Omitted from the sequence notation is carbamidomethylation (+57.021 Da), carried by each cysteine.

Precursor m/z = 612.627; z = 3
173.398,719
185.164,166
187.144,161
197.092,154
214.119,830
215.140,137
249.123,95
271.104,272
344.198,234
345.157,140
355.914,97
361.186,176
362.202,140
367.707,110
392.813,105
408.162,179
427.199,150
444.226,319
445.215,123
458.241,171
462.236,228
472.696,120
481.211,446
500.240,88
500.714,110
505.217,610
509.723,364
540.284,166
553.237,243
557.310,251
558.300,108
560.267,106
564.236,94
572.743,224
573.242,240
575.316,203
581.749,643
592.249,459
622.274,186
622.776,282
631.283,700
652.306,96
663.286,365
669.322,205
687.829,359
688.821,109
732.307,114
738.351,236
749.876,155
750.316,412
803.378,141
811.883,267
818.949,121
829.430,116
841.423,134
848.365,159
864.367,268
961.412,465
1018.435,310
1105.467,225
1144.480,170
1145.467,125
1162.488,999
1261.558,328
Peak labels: 271.104 [y2]; 408.162 [y3]; 505.217 [y4]; 592.249 [y5]; 663.286 [y6]; 750.316 [y7]; 864.367 [y8]; 961.412 [y9]; 481.211 [y9²⁺]; 1018.435 [y10]; 509.723 [y10²⁺]; 1105.467 [y11]; 553.237 [y11²⁺]; 1162.488 [y12]; 581.749 [y12²⁺]; 1261.558 [y13]; 631.283 [y13²⁺]; 687.829 [y14²⁺]; 738.351 [y15²⁺]; 811.883 [y16²⁺]; 214.119 [b2]; 361.186 [b3]; 462.236 [b4]; 575.316 [b5]; 732.307 [y7-H2O]; 472.696 [y9-NH3²⁺]; 500.714 [y10-H2O²⁺]; 1144.480 [y12-H2O]; 1145.467 [y12-NH3]; 572.743 [y12-H2O²⁺]; 622.274 [y13-H2O²⁺]; 803.378 [y16-NH3²⁺]; 197.092 [b2-NH3]; 444.226 [b4-H2O]; 557.310 [b5-H2O]; 187.144 [TI-CO internal]; 215.140 [TI internal]; 249.123 [FT internal]; 573.242 [y12-H2O²⁺+i]; 622.776 [y13-H2O²⁺+i]
Matches: {"VNFTIVGSGPNSASPHHD": "99%"}
Theoretical neutral mass: 1834.8598 Da | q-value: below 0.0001 | Protein's organism: Ferrimicrobium acidiphilum | Order taken from the database: V1-N2, H17-D18

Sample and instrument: Source organism: Ferrimicrobium acidiphilum DSM 19497. enzyme=trypsin. Note that the data were acquired on Orbitrap Fusion with HCD fragmentation.